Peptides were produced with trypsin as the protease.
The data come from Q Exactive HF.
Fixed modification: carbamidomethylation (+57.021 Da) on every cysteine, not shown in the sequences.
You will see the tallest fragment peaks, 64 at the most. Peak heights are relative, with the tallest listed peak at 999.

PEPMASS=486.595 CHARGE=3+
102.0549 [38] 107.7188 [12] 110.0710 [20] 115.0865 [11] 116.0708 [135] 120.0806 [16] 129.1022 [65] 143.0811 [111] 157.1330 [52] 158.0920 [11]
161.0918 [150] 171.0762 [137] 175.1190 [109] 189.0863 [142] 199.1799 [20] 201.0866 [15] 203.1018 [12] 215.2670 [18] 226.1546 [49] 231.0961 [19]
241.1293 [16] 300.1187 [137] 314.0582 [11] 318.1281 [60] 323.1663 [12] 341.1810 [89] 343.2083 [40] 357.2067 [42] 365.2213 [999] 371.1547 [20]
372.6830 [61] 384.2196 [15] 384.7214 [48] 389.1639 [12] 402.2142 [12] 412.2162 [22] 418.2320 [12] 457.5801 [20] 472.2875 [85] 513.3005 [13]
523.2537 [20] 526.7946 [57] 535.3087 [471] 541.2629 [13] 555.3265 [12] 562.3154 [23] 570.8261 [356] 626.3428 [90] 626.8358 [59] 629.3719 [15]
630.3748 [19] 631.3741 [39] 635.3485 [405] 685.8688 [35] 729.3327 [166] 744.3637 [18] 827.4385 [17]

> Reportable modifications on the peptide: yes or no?
None.

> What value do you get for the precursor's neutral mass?
From (m/z − 1.00728) × 3 we get 1456.763 Da.

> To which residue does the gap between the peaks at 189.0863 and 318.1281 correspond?
Measured gap 129.0418 versus residue mass 129.0426: a match to glutamate (E).

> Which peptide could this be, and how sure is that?
STEAPKDTRPTVR
Assignment confidence: high

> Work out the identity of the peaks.
  102.0549 imm(E)
  158.0920 y1-NH3
  161.0918 a2
  171.0762 b2-H2O
  175.1190 y1
  189.0863 b2
  201.0866 int EA
  203.1018 int TE-CO
  226.1546 int PK
  231.0961 int TE
  300.1187 b3-H2O
  318.1281 b3
  341.1810 int PKD
  365.2213 y6^2+
  371.1547 b4-H2O
  389.1639 b4
  412.2162 int APKD
  457.5801 y12^3+
  472.2875 y4
  526.7946 y9-NH3^2+
  535.3087 y9^2+
  562.3154 y10-NH3^2+
  570.8261 y10^2+
  626.3428 y11-H2O^2+
  626.8358 y11-NH3^2+
  635.3485 y11^2+
  685.8688 y12^2+
  729.3327 b7
  827.4385 y7-NH3